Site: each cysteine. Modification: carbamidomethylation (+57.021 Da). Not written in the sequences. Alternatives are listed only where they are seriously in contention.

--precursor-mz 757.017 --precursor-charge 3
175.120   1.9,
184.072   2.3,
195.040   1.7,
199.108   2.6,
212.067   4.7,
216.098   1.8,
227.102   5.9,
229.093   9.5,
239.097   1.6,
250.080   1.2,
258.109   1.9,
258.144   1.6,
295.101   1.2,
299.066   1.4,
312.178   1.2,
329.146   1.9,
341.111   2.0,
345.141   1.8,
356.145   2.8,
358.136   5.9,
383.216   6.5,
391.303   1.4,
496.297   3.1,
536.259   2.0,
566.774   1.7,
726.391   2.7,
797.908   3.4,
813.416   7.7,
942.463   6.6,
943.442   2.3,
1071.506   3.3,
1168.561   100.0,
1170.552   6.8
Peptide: NNEQTSQEAVPEESTEIAHR
Reliability: confident, 99%
Matched intensity: 87%; Backbone bonds with an ion: 11 of 19; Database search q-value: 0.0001; Organism: Plasmodium falciparum; Measured neutral mass: 2268.029 Da; Residues whose order the peaks leave open: Q4-V10, T15-E16
Ion assignments:
m/z 175.120: y1
m/z 199.108: int. PE-CO
m/z 212.067: b2-NH3
m/z 216.098: int. SQ
m/z 227.102: int. PE
m/z 229.093: b2
m/z 258.109: int. EQ
m/z 312.178: y2
m/z 329.146: int. QEA
m/z 341.111: b3-NH3
m/z 345.141: int. SQE
m/z 356.145: int. PEE
m/z 358.136: b3
m/z 383.216: y3
m/z 496.297: y4
m/z 536.259: y9++
m/z 726.391: y6
m/z 813.416: y7
m/z 942.463: y8
m/z 1071.506: y9
m/z 1168.561: y10

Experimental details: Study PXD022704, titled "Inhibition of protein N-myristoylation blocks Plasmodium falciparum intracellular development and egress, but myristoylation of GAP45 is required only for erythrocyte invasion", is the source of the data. Taxonomy: Plasmodium falciparum 3D7. The sample: strain: 3D7; material: schizont-stage parasites (saponin-lysed infected erythrocytes); treatment: vehicle (DMSO); time: 11 hours labelling, 34 to 45 hours post-invasion; medium: RPMI 1640 with Albumax II; extract: YnMyr-labelled proteins, neutravidin enriched. The proteins had been digested by trypsin. Instrument used: Q Exactive.